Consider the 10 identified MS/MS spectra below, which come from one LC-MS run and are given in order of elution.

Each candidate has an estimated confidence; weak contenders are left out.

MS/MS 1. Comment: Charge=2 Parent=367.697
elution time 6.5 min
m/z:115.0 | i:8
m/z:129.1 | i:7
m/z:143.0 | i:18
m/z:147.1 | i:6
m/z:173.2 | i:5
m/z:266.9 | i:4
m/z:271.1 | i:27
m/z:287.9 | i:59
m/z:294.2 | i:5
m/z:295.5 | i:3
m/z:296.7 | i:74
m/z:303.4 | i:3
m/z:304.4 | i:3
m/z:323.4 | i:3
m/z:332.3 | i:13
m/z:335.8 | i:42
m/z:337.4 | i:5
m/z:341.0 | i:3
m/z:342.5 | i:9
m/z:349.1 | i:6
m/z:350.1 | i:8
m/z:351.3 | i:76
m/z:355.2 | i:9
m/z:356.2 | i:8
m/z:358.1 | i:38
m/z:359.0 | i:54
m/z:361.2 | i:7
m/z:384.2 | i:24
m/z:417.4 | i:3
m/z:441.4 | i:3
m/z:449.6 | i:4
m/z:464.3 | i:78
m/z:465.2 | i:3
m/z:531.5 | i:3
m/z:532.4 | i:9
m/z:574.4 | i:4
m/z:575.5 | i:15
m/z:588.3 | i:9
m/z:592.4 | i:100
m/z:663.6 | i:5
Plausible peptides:
1) AAQLGM(+15.99)K | firm
Explained intensity: 67%
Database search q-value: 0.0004
What each peak is:
m/z:115.0 | i:8 | assignment:a2
m/z:129.1 | i:7 | assignment:y1-H2O
m/z:143.0 | i:18 | assignment:b2
m/z:147.1 | i:6 | assignment:y1
m/z:173.2 | i:5 | assignment:?
m/z:266.9 | i:4 | assignment:?
m/z:271.1 | i:27 | assignment:b3
m/z:287.9 | i:59 | assignment:?
m/z:294.2 | i:5 | assignment:y2
m/z:295.5 | i:3 | assignment:?
m/z:296.7 | i:74 | assignment:y5^2
m/z:303.4 | i:3 | assignment:?
m/z:304.4 | i:3 | assignment:?
m/z:323.4 | i:3 | assignment:?
m/z:332.3 | i:13 | assignment:y6^2
m/z:335.8 | i:42 | assignment:?
m/z:337.4 | i:5 | assignment:?
m/z:341.0 | i:3 | assignment:?
m/z:342.5 | i:9 | assignment:?
m/z:349.1 | i:6 | assignment:?
m/z:350.1 | i:8 | assignment:?
m/z:351.3 | i:76 | assignment:y3
m/z:355.2 | i:9 | assignment:?
m/z:356.2 | i:8 | assignment:?
m/z:358.1 | i:38 | assignment:?
m/z:359.0 | i:54 | assignment:p-H2O^2
m/z:361.2 | i:7 | assignment:?
m/z:384.2 | i:24 | assignment:b4
m/z:417.4 | i:3 | assignment:?
m/z:441.4 | i:3 | assignment:b5
m/z:449.6 | i:4 | assignment:?
m/z:464.3 | i:78 | assignment:y4
m/z:465.2 | i:3 | assignment:y4 iso1
m/z:531.5 | i:3 | assignment:?
m/z:532.4 | i:9 | assignment:?
m/z:574.4 | i:4 | assignment:?
m/z:575.5 | i:15 | assignment:?
m/z:588.3 | i:9 | assignment:b6
m/z:592.4 | i:100 | assignment:y5
m/z:663.6 | i:5 | assignment:y6

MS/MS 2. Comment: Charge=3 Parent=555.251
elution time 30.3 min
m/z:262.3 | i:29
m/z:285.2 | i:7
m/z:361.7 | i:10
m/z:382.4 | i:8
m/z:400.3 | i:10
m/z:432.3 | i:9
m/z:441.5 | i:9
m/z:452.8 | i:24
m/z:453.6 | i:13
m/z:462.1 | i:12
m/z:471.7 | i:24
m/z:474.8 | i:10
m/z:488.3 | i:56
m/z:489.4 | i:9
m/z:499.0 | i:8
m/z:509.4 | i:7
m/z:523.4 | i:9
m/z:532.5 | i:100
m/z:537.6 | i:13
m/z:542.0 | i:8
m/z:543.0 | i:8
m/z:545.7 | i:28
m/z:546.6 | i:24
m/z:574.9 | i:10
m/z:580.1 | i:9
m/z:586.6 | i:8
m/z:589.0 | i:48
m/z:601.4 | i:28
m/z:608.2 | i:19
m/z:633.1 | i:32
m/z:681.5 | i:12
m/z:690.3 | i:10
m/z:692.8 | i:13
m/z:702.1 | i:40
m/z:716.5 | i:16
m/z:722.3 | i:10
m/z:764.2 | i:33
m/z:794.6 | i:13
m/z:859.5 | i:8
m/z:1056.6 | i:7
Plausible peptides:
1) HFDAHGGPEDIPESR | firm
Explained intensity: 69%
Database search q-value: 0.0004
What each peak is:
m/z:262.3 | i:29 | assignment:y2
m/z:285.2 | i:7 | assignment:b2
m/z:361.7 | i:10 | assignment:b7^2
m/z:382.4 | i:8 | assignment:?
m/z:400.3 | i:10 | assignment:b3
m/z:432.3 | i:9 | assignment:?
m/z:441.5 | i:9 | assignment:?
m/z:452.8 | i:24 | assignment:?
m/z:453.6 | i:13 | assignment:?
m/z:462.1 | i:12 | assignment:?
m/z:471.7 | i:24 | assignment:y8^2
m/z:474.8 | i:10 | assignment:b9^2
m/z:488.3 | i:56 | assignment:y4
m/z:489.4 | i:9 | assignment:y4 iso1
m/z:499.0 | i:8 | assignment:?
m/z:509.4 | i:7 | assignment:?
m/z:523.4 | i:9 | assignment:b10-H2O^2
m/z:532.5 | i:100 | assignment:b10^2
m/z:537.6 | i:13 | assignment:?
m/z:542.0 | i:8 | assignment:?
m/z:543.0 | i:8 | assignment:?
m/z:545.7 | i:28 | assignment:?
m/z:546.6 | i:24 | assignment:?
m/z:574.9 | i:10 | assignment:?
m/z:580.1 | i:9 | assignment:?
m/z:586.6 | i:8 | assignment:?
m/z:589.0 | i:48 | assignment:b11^2
m/z:601.4 | i:28 | assignment:y5
m/z:608.2 | i:19 | assignment:b5
m/z:633.1 | i:32 | assignment:y12^2
m/z:681.5 | i:12 | assignment:y13-H2O^2
m/z:690.3 | i:10 | assignment:y13^2
m/z:692.8 | i:13 | assignment:?
m/z:702.1 | i:40 | assignment:b13^2
m/z:716.5 | i:16 | assignment:y6
m/z:722.3 | i:10 | assignment:b7
m/z:764.2 | i:33 | assignment:y14^2
m/z:794.6 | i:13 | assignment:?
m/z:859.5 | i:8 | assignment:?
m/z:1056.6 | i:7 | assignment:y10

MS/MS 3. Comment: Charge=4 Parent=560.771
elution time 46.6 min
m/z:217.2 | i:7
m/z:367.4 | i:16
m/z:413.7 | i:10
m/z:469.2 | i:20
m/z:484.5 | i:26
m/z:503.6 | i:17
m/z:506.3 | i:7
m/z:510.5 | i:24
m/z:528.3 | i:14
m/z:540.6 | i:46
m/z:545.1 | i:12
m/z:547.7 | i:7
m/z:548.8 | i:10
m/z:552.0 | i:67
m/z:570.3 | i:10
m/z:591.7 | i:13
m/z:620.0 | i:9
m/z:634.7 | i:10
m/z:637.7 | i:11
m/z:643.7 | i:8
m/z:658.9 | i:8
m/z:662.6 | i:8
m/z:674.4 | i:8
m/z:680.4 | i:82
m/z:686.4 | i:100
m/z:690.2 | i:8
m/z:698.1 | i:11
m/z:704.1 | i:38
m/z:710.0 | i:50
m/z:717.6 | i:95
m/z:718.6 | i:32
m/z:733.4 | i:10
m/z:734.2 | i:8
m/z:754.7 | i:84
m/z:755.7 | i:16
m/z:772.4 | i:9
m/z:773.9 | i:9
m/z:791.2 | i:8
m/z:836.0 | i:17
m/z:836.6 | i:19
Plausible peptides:
1) IAGASEKDIVHSGLEYTM(+15.99)M(+15.99)R | good
Explained intensity: 34%
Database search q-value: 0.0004
What each peak is:
m/z:217.2 | i:7 | assignment:?
m/z:367.4 | i:16 | assignment:y5^2
m/z:413.7 | i:10 | assignment:?
m/z:469.2 | i:20 | assignment:y3
m/z:484.5 | i:26 | assignment:?
m/z:503.6 | i:17 | assignment:?
m/z:506.3 | i:7 | assignment:?
m/z:510.5 | i:24 | assignment:?
m/z:528.3 | i:14 | assignment:?
m/z:540.6 | i:46 | assignment:?
m/z:545.1 | i:12 | assignment:?
m/z:547.7 | i:7 | assignment:?
m/z:548.8 | i:10 | assignment:?
m/z:552.0 | i:67 | assignment:?
m/z:570.3 | i:10 | assignment:y4
m/z:591.7 | i:13 | assignment:?
m/z:620.0 | i:9 | assignment:?
m/z:634.7 | i:10 | assignment:?
m/z:637.7 | i:11 | assignment:?
m/z:643.7 | i:8 | assignment:y16^3
m/z:658.9 | i:8 | assignment:?
m/z:662.6 | i:8 | assignment:?
m/z:674.4 | i:8 | assignment:?
m/z:680.4 | i:82 | assignment:?
m/z:686.4 | i:100 | assignment:y18^3
m/z:690.2 | i:8 | assignment:b14^2
m/z:698.1 | i:11 | assignment:?
m/z:704.1 | i:38 | assignment:?
m/z:710.0 | i:50 | assignment:y19^3
m/z:717.6 | i:95 | assignment:?
m/z:718.6 | i:32 | assignment:?
m/z:733.4 | i:10 | assignment:y5
m/z:734.2 | i:8 | assignment:?
m/z:754.7 | i:84 | assignment:b15^2
m/z:755.7 | i:16 | assignment:?
m/z:772.4 | i:9 | assignment:b8
m/z:773.9 | i:9 | assignment:?
m/z:791.2 | i:8 | assignment:?
m/z:836.0 | i:17 | assignment:b16^2
m/z:836.6 | i:19 | assignment:?

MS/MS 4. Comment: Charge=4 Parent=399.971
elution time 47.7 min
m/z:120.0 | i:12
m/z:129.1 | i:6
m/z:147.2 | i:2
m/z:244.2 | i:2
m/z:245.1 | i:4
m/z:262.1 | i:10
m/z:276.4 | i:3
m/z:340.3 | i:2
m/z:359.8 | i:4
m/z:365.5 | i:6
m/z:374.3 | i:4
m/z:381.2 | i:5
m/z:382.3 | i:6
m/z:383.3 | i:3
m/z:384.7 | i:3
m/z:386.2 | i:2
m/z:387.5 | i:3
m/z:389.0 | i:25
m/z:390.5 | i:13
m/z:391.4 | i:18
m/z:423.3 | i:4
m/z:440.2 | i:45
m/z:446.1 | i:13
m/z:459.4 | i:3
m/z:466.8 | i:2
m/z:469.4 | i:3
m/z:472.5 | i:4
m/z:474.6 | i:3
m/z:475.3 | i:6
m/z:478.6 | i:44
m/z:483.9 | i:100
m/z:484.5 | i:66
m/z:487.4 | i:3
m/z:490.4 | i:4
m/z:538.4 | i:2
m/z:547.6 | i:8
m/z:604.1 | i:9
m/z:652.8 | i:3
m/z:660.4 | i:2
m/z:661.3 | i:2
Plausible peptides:
1) FNEIKGEVEKYIK | firm
Explained intensity: 36%
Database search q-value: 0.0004
What each peak is:
m/z:120.0 | i:12 | assignment:imm F
m/z:129.1 | i:6 | assignment:?
m/z:147.2 | i:2 | assignment:y1
m/z:244.2 | i:2 | assignment:b2-H2O
m/z:245.1 | i:4 | assignment:b2-NH3
m/z:262.1 | i:10 | assignment:b2
m/z:276.4 | i:3 | assignment:?
m/z:340.3 | i:2 | assignment:?
m/z:359.8 | i:4 | assignment:?
m/z:365.5 | i:6 | assignment:?
m/z:374.3 | i:4 | assignment:?
m/z:381.2 | i:5 | assignment:?
m/z:382.3 | i:6 | assignment:?
m/z:383.3 | i:3 | assignment:?
m/z:384.7 | i:3 | assignment:?
m/z:386.2 | i:2 | assignment:?
m/z:387.5 | i:3 | assignment:?
m/z:389.0 | i:25 | assignment:?
m/z:390.5 | i:13 | assignment:y6^2
m/z:391.4 | i:18 | assignment:b3
m/z:423.3 | i:4 | assignment:y3
m/z:440.2 | i:45 | assignment:?
m/z:446.1 | i:13 | assignment:y11^3 or y7-H2O^2
m/z:459.4 | i:3 | assignment:b8^2
m/z:466.8 | i:2 | assignment:?
m/z:469.4 | i:3 | assignment:?
m/z:472.5 | i:4 | assignment:?
m/z:474.6 | i:3 | assignment:?
m/z:475.3 | i:6 | assignment:?
m/z:478.6 | i:44 | assignment:?
m/z:483.9 | i:100 | assignment:?
m/z:484.5 | i:66 | assignment:b12^3
m/z:487.4 | i:3 | assignment:?
m/z:490.4 | i:4 | assignment:?
m/z:538.4 | i:2 | assignment:?
m/z:547.6 | i:8 | assignment:y9^2
m/z:604.1 | i:9 | assignment:y10^2
m/z:652.8 | i:3 | assignment:?
m/z:660.4 | i:2 | assignment:?
m/z:661.3 | i:2 | assignment:?

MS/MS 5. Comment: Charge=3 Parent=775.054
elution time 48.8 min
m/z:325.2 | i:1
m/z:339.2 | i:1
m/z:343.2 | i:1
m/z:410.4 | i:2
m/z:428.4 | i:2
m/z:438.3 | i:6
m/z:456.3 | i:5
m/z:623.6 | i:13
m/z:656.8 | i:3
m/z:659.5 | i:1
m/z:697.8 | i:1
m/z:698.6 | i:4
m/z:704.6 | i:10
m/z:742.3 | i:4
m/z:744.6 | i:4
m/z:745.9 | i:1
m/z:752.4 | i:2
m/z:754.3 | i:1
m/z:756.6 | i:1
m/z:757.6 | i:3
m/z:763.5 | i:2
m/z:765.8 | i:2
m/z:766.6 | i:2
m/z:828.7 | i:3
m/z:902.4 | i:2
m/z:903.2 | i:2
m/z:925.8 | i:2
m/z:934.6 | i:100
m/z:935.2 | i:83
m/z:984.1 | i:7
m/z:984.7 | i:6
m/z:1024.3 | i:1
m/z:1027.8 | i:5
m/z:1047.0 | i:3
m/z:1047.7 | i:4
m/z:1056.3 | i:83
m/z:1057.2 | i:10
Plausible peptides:
1) VIGSVPDM(+15.99)DAADTEKAVQVAYK | good
Explained intensity: 63%
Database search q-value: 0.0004
What each peak is:
m/z:325.2 | i:1 | assignment:?
m/z:339.2 | i:1 | assignment:?
m/z:343.2 | i:1 | assignment:?
m/z:410.4 | i:2 | assignment:?
m/z:428.4 | i:2 | assignment:?
m/z:438.3 | i:6 | assignment:b5-H2O
m/z:456.3 | i:5 | assignment:b5
m/z:623.6 | i:13 | assignment:y17^3
m/z:656.8 | i:3 | assignment:?
m/z:659.5 | i:1 | assignment:?
m/z:697.8 | i:1 | assignment:?
m/z:698.6 | i:4 | assignment:?
m/z:704.6 | i:10 | assignment:y20^3
m/z:742.3 | i:4 | assignment:y21^3
m/z:744.6 | i:4 | assignment:?
m/z:745.9 | i:1 | assignment:?
m/z:752.4 | i:2 | assignment:?
m/z:754.3 | i:1 | assignment:?
m/z:756.6 | i:1 | assignment:?
m/z:757.6 | i:3 | assignment:?
m/z:763.5 | i:2 | assignment:?
m/z:765.8 | i:2 | assignment:?
m/z:766.6 | i:2 | assignment:?
m/z:828.7 | i:3 | assignment:y15^2
m/z:902.4 | i:2 | assignment:a9
m/z:903.2 | i:2 | assignment:?
m/z:925.8 | i:2 | assignment:?
m/z:934.6 | i:100 | assignment:y17^2
m/z:935.2 | i:83 | assignment:?
m/z:984.1 | i:7 | assignment:y18^2
m/z:984.7 | i:6 | assignment:?
m/z:1024.3 | i:1 | assignment:?
m/z:1027.8 | i:5 | assignment:y19^2
m/z:1047.0 | i:3 | assignment:y20-H2O^2
m/z:1047.7 | i:4 | assignment:?
m/z:1056.3 | i:83 | assignment:y20^2
m/z:1057.2 | i:10 | assignment:?

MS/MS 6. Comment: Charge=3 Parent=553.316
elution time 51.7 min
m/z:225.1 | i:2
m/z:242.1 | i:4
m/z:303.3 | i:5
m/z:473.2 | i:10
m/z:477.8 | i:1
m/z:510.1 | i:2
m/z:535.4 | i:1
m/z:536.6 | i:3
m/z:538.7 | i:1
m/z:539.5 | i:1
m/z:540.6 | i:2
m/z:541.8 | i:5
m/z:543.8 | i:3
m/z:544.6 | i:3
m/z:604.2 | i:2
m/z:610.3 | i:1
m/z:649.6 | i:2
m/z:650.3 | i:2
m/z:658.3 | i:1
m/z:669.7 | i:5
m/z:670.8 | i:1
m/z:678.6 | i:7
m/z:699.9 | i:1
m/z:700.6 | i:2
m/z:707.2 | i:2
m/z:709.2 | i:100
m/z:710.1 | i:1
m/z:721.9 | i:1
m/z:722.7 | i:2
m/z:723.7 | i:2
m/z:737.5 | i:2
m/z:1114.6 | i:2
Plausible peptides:
1) LQPLHDLPNVLDKR | good
Explained intensity: 72%
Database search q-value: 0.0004
What each peak is:
m/z:225.1 | i:2 | assignment:b2-NH3
m/z:242.1 | i:4 | assignment:b2
m/z:303.3 | i:5 | assignment:y2
m/z:473.2 | i:10 | assignment:y12^3
m/z:477.8 | i:1 | assignment:?
m/z:510.1 | i:2 | assignment:?
m/z:535.4 | i:1 | assignment:?
m/z:536.6 | i:3 | assignment:?
m/z:538.7 | i:1 | assignment:?
m/z:539.5 | i:1 | assignment:?
m/z:540.6 | i:2 | assignment:?
m/z:541.8 | i:5 | assignment:?
m/z:543.8 | i:3 | assignment:?
m/z:544.6 | i:3 | assignment:?
m/z:604.2 | i:2 | assignment:y10^2
m/z:610.3 | i:1 | assignment:?
m/z:649.6 | i:2 | assignment:?
m/z:650.3 | i:2 | assignment:?
m/z:658.3 | i:1 | assignment:?
m/z:669.7 | i:5 | assignment:?
m/z:670.8 | i:1 | assignment:?
m/z:678.6 | i:7 | assignment:b12^2
m/z:699.9 | i:1 | assignment:?
m/z:700.6 | i:2 | assignment:?
m/z:707.2 | i:2 | assignment:?
m/z:709.2 | i:100 | assignment:y12^2
m/z:710.1 | i:1 | assignment:?
m/z:721.9 | i:1 | assignment:?
m/z:722.7 | i:2 | assignment:?
m/z:723.7 | i:2 | assignment:?
m/z:737.5 | i:2 | assignment:?
m/z:1114.6 | i:2 | assignment:?

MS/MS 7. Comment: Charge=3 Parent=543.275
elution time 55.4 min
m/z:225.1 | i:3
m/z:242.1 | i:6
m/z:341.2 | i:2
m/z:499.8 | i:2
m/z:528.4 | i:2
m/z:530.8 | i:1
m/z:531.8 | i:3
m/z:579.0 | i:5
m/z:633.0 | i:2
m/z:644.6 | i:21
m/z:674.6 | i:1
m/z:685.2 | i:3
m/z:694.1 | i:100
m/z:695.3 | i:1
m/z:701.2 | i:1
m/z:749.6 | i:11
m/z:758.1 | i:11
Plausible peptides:
1) IQVMTFEEAEKFR | good
Explained intensity: 91%
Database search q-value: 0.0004
What each peak is:
m/z:225.1 | i:3 | assignment:b2-NH3
m/z:242.1 | i:6 | assignment:b2
m/z:341.2 | i:2 | assignment:b3
m/z:499.8 | i:2 | assignment:?
m/z:528.4 | i:2 | assignment:?
m/z:530.8 | i:1 | assignment:?
m/z:531.8 | i:3 | assignment:?
m/z:579.0 | i:5 | assignment:y9^2
m/z:633.0 | i:2 | assignment:?
m/z:644.6 | i:21 | assignment:y10^2
m/z:674.6 | i:1 | assignment:?
m/z:685.2 | i:3 | assignment:?
m/z:694.1 | i:100 | assignment:y11^2
m/z:695.3 | i:1 | assignment:?
m/z:701.2 | i:1 | assignment:?
m/z:749.6 | i:11 | assignment:y12-NH3^2
m/z:758.1 | i:11 | assignment:y12^2

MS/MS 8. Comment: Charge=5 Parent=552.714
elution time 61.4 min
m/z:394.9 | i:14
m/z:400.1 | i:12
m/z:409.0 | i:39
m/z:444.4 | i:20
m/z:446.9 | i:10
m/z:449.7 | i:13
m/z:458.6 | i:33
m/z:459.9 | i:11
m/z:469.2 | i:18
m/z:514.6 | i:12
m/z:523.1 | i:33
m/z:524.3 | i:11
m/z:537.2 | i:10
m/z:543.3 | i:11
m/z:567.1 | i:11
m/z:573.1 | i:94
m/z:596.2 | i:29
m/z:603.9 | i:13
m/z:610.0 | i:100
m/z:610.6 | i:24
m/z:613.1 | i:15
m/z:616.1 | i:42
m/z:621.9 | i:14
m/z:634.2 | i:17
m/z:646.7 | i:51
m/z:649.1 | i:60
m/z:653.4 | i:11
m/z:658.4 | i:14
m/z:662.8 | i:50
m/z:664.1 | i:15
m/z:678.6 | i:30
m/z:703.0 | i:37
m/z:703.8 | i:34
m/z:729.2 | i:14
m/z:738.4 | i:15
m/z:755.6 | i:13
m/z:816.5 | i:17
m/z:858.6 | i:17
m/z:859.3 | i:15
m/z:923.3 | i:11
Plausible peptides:
1) IDRPGNYVEPTIITGLKHDAPIVLK | good
Explained intensity: 57%
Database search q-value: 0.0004
What each peak is:
m/z:394.9 | i:14 | assignment:?
m/z:400.1 | i:12 | assignment:?
m/z:409.0 | i:39 | assignment:b7^2
m/z:444.4 | i:20 | assignment:?
m/z:446.9 | i:10 | assignment:y8^2
m/z:449.7 | i:13 | assignment:?
m/z:458.6 | i:33 | assignment:b8^2
m/z:459.9 | i:11 | assignment:?
m/z:469.2 | i:18 | assignment:y13^3
m/z:514.6 | i:12 | assignment:?
m/z:523.1 | i:33 | assignment:b9^2
m/z:524.3 | i:11 | assignment:?
m/z:537.2 | i:10 | assignment:?
m/z:543.3 | i:11 | assignment:?
m/z:567.1 | i:11 | assignment:?
m/z:573.1 | i:94 | assignment:y16^3
m/z:596.2 | i:29 | assignment:y11^2
m/z:603.9 | i:13 | assignment:?
m/z:610.0 | i:100 | assignment:?
m/z:610.6 | i:24 | assignment:?
m/z:613.1 | i:15 | assignment:?
m/z:616.1 | i:42 | assignment:y17^3
m/z:621.9 | i:14 | assignment:b11^2
m/z:634.2 | i:17 | assignment:?
m/z:646.7 | i:51 | assignment:y12^2
m/z:649.1 | i:60 | assignment:y18^3
m/z:653.4 | i:11 | assignment:b6
m/z:658.4 | i:14 | assignment:?
m/z:662.8 | i:50 | assignment:?
m/z:664.1 | i:15 | assignment:?
m/z:678.6 | i:30 | assignment:b12^2
m/z:703.0 | i:37 | assignment:y13^2
m/z:703.8 | i:34 | assignment:?
m/z:729.2 | i:14 | assignment:?
m/z:738.4 | i:15 | assignment:y7-NH3
m/z:755.6 | i:13 | assignment:y7
m/z:816.5 | i:17 | assignment:b7
m/z:858.6 | i:17 | assignment:y16^2
m/z:859.3 | i:15 | assignment:?
m/z:923.3 | i:11 | assignment:y17^2

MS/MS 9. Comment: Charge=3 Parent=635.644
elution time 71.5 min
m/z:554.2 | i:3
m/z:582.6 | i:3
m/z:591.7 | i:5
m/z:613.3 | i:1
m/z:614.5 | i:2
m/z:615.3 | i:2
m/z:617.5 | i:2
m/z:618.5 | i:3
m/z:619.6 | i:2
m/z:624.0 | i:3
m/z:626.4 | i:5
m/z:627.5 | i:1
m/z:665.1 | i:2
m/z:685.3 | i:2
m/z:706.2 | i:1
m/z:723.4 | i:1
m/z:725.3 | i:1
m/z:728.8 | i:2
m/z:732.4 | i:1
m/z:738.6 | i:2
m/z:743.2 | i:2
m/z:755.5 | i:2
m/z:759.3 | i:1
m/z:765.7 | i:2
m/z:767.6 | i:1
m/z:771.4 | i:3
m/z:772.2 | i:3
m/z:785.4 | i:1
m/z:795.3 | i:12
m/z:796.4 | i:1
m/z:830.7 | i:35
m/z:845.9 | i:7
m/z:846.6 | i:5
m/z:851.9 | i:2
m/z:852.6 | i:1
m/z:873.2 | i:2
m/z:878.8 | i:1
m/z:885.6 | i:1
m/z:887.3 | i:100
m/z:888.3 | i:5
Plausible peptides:
1) TPVENKEDFMHFLAIN | firm
Explained intensity: 63%
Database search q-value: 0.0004
What each peak is:
m/z:554.2 | i:3 | assignment:?
m/z:582.6 | i:3 | assignment:?
m/z:591.7 | i:5 | assignment:?
m/z:613.3 | i:1 | assignment:?
m/z:614.5 | i:2 | assignment:?
m/z:615.3 | i:2 | assignment:?
m/z:617.5 | i:2 | assignment:?
m/z:618.5 | i:3 | assignment:?
m/z:619.6 | i:2 | assignment:?
m/z:624.0 | i:3 | assignment:?
m/z:626.4 | i:5 | assignment:?
m/z:627.5 | i:1 | assignment:?
m/z:665.1 | i:2 | assignment:?
m/z:685.3 | i:2 | assignment:?
m/z:706.2 | i:1 | assignment:?
m/z:723.4 | i:1 | assignment:?
m/z:725.3 | i:1 | assignment:?
m/z:728.8 | i:2 | assignment:?
m/z:732.4 | i:1 | assignment:?
m/z:738.6 | i:2 | assignment:b12^2
m/z:743.2 | i:2 | assignment:?
m/z:755.5 | i:2 | assignment:?
m/z:759.3 | i:1 | assignment:?
m/z:765.7 | i:2 | assignment:?
m/z:767.6 | i:1 | assignment:?
m/z:771.4 | i:3 | assignment:?
m/z:772.2 | i:3 | assignment:?
m/z:785.4 | i:1 | assignment:?
m/z:795.3 | i:12 | assignment:b13^2 or y13-H2O^2
m/z:796.4 | i:1 | assignment:?
m/z:830.7 | i:35 | assignment:b14^2
m/z:845.9 | i:7 | assignment:?
m/z:846.6 | i:5 | assignment:?
m/z:851.9 | i:2 | assignment:?
m/z:852.6 | i:1 | assignment:?
m/z:873.2 | i:2 | assignment:?
m/z:878.8 | i:1 | assignment:?
m/z:885.6 | i:1 | assignment:?
m/z:887.3 | i:100 | assignment:b15^2
m/z:888.3 | i:5 | assignment:?

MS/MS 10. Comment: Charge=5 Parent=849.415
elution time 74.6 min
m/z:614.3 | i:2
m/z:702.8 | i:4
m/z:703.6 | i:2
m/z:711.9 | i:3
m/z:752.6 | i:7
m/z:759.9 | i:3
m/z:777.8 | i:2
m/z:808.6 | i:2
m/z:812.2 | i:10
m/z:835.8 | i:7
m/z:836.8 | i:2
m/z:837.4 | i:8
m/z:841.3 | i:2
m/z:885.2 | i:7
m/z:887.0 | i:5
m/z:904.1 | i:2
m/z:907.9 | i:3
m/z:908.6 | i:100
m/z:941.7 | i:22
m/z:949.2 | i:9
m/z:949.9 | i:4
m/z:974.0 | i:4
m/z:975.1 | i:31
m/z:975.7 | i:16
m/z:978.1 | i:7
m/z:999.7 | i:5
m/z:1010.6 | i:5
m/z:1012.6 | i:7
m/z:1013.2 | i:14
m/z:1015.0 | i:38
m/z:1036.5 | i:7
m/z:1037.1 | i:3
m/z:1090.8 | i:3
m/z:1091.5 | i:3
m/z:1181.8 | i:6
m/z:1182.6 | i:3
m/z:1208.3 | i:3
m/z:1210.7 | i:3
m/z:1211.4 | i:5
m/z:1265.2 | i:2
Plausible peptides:
1) TSFDYSGSEYAITVPERDEVDIVDM(+15.99)EDIFKIPHLPAK | good
Explained intensity: 15%
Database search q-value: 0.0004
What each peak is:
m/z:614.3 | i:2 | assignment:b5
m/z:702.8 | i:4 | assignment:?
m/z:703.6 | i:2 | assignment:?
m/z:711.9 | i:3 | assignment:?
m/z:752.6 | i:7 | assignment:?
m/z:759.9 | i:3 | assignment:?
m/z:777.8 | i:2 | assignment:?
m/z:808.6 | i:2 | assignment:?
m/z:812.2 | i:10 | assignment:?
m/z:835.8 | i:7 | assignment:?
m/z:836.8 | i:2 | assignment:?
m/z:837.4 | i:8 | assignment:?
m/z:841.3 | i:2 | assignment:?
m/z:885.2 | i:7 | assignment:?
m/z:887.0 | i:5 | assignment:?
m/z:904.1 | i:2 | assignment:?
m/z:907.9 | i:3 | assignment:?
m/z:908.6 | i:100 | assignment:?
m/z:941.7 | i:22 | assignment:y16^2
m/z:949.2 | i:9 | assignment:?
m/z:949.9 | i:4 | assignment:?
m/z:974.0 | i:4 | assignment:?
m/z:975.1 | i:31 | assignment:y25^3
m/z:975.7 | i:16 | assignment:?
m/z:978.1 | i:7 | assignment:?
m/z:999.7 | i:5 | assignment:?
m/z:1010.6 | i:5 | assignment:?
m/z:1012.6 | i:7 | assignment:?
m/z:1013.2 | i:14 | assignment:?
m/z:1015.0 | i:38 | assignment:?
m/z:1036.5 | i:7 | assignment:?
m/z:1037.1 | i:3 | assignment:?
m/z:1090.8 | i:3 | assignment:?
m/z:1091.5 | i:3 | assignment:?
m/z:1181.8 | i:6 | assignment:?
m/z:1182.6 | i:3 | assignment:?
m/z:1208.3 | i:3 | assignment:?
m/z:1210.7 | i:3 | assignment:?
m/z:1211.4 | i:5 | assignment:?
m/z:1265.2 | i:2 | assignment:?

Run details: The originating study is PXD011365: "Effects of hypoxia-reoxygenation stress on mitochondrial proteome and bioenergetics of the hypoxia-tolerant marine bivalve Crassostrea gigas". Origin (species): Magallana gigas. Conditions of this sample: material: gill mitochondria. Enzyme: trypsin. The data were collected using CID fragmentation. Low-resolution MS/MS; allow 0.5 m/z on fragment masses.